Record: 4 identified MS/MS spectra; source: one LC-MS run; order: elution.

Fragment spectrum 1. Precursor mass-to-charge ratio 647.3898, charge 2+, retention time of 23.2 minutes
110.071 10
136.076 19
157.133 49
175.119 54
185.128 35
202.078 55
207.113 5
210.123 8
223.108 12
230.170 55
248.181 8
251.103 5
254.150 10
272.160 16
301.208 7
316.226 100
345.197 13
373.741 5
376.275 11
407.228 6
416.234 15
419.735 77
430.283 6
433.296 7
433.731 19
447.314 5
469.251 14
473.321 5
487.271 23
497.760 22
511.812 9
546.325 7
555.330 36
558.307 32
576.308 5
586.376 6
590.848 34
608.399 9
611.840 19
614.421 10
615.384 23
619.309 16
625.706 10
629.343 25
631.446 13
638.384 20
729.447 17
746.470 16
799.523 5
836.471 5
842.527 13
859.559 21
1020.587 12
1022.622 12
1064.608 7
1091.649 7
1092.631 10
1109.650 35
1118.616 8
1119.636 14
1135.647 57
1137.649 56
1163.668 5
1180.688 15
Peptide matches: {"LASYLDK[TMT6plex]VR": 0.99}
Order not shown by the fragments: none
Fragment ions:
m/z 230.170: cleaved tag
m/z 175.119: y1
m/z 157.133: a2
m/z 555.330: y7(2+)
m/z 185.128: b2
m/z 1109.650: y7
m/z 590.848: y8(2+)
m/z 859.559: y5
m/z 638.384: prec-18(2+)
m/z 136.076: Imm-Y
m/z 729.447: y4-17
m/z 746.470: y4
m/z 272.160: b3
m/z 1180.688: y8
m/z 842.527: y5-17
m/z 631.446: y3
m/z 1020.587: b7
m/z 1022.622: y6
m/z 254.150: b3-18
m/z 614.421: y3-17
m/z 1092.631: y7-17
m/z 511.812: y6(2+)
m/z 1091.649: y7-18
m/z 546.325: y7-18(2+)
m/z 430.283: y5(2+)
m/z 586.376: internal-LDK[TMT6plex]
m/z 373.741: y4(2+)
m/z 1163.668: y8-17

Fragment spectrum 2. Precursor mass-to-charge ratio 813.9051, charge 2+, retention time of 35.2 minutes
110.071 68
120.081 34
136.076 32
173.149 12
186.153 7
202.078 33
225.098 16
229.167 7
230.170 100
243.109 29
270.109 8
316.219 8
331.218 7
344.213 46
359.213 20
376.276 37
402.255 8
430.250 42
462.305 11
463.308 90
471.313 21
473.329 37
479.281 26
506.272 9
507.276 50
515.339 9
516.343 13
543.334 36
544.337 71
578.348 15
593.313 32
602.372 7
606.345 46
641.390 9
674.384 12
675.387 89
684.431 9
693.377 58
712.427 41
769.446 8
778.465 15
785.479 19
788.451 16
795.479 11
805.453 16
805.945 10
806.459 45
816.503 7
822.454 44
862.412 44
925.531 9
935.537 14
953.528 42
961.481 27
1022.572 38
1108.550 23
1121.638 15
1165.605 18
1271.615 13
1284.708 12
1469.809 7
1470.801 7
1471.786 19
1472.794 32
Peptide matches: {"[TMT6plex]-EAYPGDVFYLHS": 0.99}
Peptide ends: one end was not made by the enzyme | Order not shown by the fragments: P4-D6, H11-S12
Fragment ions:
m/z 230.170: cleaved tag
m/z 110.071: Imm-H
m/z 862.412: b6
m/z 430.250: b2
m/z 120.081: Imm-F
m/z 593.313: b3
m/z 136.076: Imm-Y
m/z 243.109: y2
m/z 961.481: b7
m/z 1108.550: b8
m/z 359.213: b1
m/z 225.098: y2-18
m/z 1271.615: b9
m/z 402.255: a2
m/z 270.109: internal-PGD
m/z 331.218: a1

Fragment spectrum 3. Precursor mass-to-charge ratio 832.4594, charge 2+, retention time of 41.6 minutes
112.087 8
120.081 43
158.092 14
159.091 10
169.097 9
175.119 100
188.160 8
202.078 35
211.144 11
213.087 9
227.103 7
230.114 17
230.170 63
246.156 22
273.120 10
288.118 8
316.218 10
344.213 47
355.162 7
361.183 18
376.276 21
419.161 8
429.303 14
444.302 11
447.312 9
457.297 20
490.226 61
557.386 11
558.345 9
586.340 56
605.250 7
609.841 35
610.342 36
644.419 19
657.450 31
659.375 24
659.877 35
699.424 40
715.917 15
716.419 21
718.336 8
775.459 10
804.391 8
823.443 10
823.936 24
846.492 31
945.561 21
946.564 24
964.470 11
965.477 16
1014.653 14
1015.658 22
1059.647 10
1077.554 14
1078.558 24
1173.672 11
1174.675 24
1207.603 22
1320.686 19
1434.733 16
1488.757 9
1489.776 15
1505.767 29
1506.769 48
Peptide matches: {"[TMT6plex]-NLEIFVLDEADR with an M+1 precursor": 0.90}
Order not shown by the fragments: A10-D11
Fragment ions:
m/z 175.119: y1
m/z 230.170: cleaved tag
m/z 490.226: y4
m/z 586.340: b3
m/z 344.213: b1
m/z 120.081: Imm-F
m/z 699.424: b4
m/z 846.492: b5
m/z 946.564: b6 iso1
m/z 1174.675: b8 iso1
m/z 1078.558: y9 iso1
m/z 945.561: b6
m/z 457.297: b2
m/z 361.183: y3
m/z 965.477: y8 iso1
m/z 158.092: y1-17
m/z 429.303: a2
m/z 1077.554: y9
m/z 1173.672: b8
m/z 964.470: y8
m/z 273.120: y2-17
m/z 316.218: a1
m/z 823.443: prec-17(2+)
m/z 558.345: a3
m/z 718.336: y6
m/z 112.087: Imm-R-17
m/z 605.250: y5

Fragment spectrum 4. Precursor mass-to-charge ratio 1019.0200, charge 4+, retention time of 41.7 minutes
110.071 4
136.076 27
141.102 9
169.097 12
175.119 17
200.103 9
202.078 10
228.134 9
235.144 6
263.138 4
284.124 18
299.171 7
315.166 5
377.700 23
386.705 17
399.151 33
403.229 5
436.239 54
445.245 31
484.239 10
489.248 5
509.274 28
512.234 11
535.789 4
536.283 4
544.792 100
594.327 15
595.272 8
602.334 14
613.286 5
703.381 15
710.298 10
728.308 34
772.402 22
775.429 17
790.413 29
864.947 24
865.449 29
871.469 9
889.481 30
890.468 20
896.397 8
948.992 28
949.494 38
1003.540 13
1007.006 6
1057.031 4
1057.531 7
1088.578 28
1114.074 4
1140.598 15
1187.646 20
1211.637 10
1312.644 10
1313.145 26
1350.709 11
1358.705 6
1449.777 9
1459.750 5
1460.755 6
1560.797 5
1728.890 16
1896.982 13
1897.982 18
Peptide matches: {"[TMT6plex]-N[Deamidated]GSITSVQAVYVPADDLTDPAPATTFAHLDATTVLDR": 0.95}
Order not shown by the fragments: N1-S3, Q8-A9, P13-L17, T18-D19, P20-A21, P22-A23, L29-D30, A31-V34, L35-D36
Fragment ions:
m/z 949.494: y18(2+) iso1
m/z 399.151: internal-PADD
m/z 889.481: b7
m/z 865.449: y16(2+) iso1
m/z 790.413: b6
m/z 948.992: y18(2+)
m/z 1088.578: b9
m/z 136.076: Imm-Y
m/z 1313.145: y25(2+) iso1
m/z 864.947: y16(2+)
m/z 772.402: b6-18
m/z 1187.646: b10
m/z 1897.982: y18 iso1
m/z 284.124: internal-PAD
m/z 775.429: y7
m/z 175.119: y1
m/z 1728.890: y16
m/z 703.381: b5
m/z 1140.598: y10
m/z 602.334: b4
m/z 1896.982: y18
m/z 1003.540: y9
m/z 169.097: internal-PA
m/z 512.234: internal-PADDL
m/z 1350.709: b11
m/z 1211.637: y11
m/z 1312.644: y25(2+)
m/z 141.102: internal-PA-28
m/z 228.134: internal-VQ
m/z 871.469: b7-18
m/z 1449.777: b12
m/z 200.103: internal-QA
m/z 299.171: internal-VQA
m/z 1057.531: y20(2+) iso1
m/z 1358.705: y12
m/z 235.144: internal-VY-28
m/z 1460.755: y13 iso1
m/z 1459.750: y13
m/z 403.229: y3
m/z 613.286: internal-PADDLT
m/z 1560.797: y14
m/z 489.248: b3
m/z 315.166: internal-SVQ
m/z 110.071: Imm-H
m/z 1057.031: y20(2+)
m/z 263.138: internal-VY

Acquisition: The sample derives from Chryseobacterium sp. P567. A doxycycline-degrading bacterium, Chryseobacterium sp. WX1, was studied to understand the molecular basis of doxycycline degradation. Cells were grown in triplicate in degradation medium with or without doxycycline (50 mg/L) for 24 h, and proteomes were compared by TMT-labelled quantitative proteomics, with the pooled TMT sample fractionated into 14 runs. Sample details: strain: WX1; material: cells; time: 24 h; medium: doxycycline degradation medium. Peptides were generated by digestion with trypsin. Acquisition details: instrument Orbitrap Exploris 480, fragmentation HCD.